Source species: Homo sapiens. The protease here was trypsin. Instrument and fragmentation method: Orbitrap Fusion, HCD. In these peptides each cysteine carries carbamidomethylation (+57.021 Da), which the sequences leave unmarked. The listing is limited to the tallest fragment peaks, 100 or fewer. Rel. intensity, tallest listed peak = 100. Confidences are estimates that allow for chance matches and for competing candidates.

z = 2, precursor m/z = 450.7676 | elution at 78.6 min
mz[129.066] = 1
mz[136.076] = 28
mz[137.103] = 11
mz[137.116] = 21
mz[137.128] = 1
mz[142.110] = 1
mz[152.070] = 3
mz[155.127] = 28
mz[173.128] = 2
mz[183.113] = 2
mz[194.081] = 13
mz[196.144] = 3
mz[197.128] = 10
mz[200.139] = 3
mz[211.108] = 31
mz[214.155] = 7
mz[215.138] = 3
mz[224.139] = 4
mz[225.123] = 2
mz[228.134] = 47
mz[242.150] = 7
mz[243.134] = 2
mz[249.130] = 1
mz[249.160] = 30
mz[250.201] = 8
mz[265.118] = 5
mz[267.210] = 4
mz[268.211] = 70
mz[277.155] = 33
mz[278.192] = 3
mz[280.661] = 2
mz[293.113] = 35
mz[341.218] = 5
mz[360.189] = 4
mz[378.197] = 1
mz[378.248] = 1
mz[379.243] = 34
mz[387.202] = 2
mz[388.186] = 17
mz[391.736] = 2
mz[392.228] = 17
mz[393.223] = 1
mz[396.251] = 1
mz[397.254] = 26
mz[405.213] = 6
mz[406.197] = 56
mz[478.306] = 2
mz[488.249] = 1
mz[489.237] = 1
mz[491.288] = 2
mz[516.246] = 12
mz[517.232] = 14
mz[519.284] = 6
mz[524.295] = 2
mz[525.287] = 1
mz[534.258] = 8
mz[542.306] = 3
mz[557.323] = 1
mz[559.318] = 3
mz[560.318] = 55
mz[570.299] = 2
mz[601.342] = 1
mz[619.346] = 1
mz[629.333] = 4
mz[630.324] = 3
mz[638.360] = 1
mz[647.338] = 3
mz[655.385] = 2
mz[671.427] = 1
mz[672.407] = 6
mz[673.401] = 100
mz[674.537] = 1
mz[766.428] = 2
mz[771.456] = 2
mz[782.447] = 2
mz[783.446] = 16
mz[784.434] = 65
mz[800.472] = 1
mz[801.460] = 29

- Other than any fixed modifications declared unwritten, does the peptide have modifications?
  Yes, report a heavy SILAC label on K7.

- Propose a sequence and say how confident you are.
  * VQLYELK[+8.0142] | 99%

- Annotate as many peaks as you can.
  136.076 imm Y
137.116 y1-H2O
155.127 y1
200.139 a2
211.108 b2-NH3
214.155 internal QL-CO
215.138 internal EL-CO
225.123 internal EL-H2O
228.134 b2
242.150 internal QL
243.134 internal EL
249.160 internal LY-CO
250.201 y2-H2O
265.118 internal YE-CO
268.211 y2
277.155 internal LY
280.661 y4²⁺
293.113 internal YE
341.218 b3
379.243 y3-H2O
388.186 internal LYE-H2O
392.228 y6-H2O²⁺
397.254 y3
405.213 internal QLY
406.197 internal LYE
519.284 internal LYEL
534.258 internal QLYE
542.306 y4-H2O
560.318 y4
655.385 y5-H2O
673.401 y5
783.446 y6-H2O
784.434 y6-NH3
801.460 y6

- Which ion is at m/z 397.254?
  The ion y3 accounts for m/z 397.254: the last 3 residues (ELK), charge 1+.

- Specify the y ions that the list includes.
  y1, y2, y3, y4, y5 and y6.

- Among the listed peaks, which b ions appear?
  b2 and b3.